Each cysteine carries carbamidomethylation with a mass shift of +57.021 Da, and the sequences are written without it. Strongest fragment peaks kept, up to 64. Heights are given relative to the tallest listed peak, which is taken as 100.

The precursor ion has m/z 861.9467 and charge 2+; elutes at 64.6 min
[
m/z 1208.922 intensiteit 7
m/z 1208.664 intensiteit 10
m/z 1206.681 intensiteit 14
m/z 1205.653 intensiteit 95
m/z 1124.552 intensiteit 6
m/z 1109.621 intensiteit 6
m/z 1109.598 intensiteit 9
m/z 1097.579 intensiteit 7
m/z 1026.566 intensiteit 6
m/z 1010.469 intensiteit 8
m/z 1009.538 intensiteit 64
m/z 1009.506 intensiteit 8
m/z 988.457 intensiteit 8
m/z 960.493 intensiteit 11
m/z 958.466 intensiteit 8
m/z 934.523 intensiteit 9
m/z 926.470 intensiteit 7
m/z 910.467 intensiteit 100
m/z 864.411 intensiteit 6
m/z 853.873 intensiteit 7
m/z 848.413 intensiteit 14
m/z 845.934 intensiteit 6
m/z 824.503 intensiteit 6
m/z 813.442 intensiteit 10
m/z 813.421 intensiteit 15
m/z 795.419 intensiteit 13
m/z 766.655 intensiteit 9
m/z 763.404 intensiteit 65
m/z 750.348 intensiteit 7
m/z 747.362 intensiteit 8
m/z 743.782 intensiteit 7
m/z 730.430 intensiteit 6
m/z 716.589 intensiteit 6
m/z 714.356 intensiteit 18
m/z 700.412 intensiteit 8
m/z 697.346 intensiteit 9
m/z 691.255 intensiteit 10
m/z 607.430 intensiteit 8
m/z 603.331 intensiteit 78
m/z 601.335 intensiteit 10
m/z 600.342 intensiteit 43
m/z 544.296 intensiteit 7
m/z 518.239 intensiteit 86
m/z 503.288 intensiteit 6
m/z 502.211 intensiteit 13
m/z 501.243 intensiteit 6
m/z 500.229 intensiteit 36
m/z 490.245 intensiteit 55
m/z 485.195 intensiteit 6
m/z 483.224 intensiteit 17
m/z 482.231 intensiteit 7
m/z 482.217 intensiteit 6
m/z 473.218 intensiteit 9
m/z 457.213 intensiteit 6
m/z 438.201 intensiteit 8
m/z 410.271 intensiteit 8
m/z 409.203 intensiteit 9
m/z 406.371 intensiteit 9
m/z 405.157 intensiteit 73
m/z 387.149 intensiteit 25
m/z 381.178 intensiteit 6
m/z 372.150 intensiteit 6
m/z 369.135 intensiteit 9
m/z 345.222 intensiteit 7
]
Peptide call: STTDLPVVFYPSALGR - 99%
PTMs: none
Molecular formula: C79H123N19O24
Mass error: -11.6 ppm
Matched intensity: 67%
Bond coverage: 8 of 15
Annotated peaks:
345.22	y3
387.15	b4-H2O
405.16	b4
490.25	a5
500.23	b5-H2O
503.29	y5
518.24	b5
600.34	y6
603.33	y11^2
714.36	b7
763.40	y7
795.42	b8-H2O
813.42	b8
910.47	y8
960.49	b9
1009.54	y9
1205.65	y11

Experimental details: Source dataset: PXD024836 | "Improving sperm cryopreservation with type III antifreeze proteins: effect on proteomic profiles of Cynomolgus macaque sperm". Sample conditions: organism: Macaca fascicularis; material: sperm. Proteins were cut into peptides with trypsin. Instrument of acquisition: timsTOF Pro.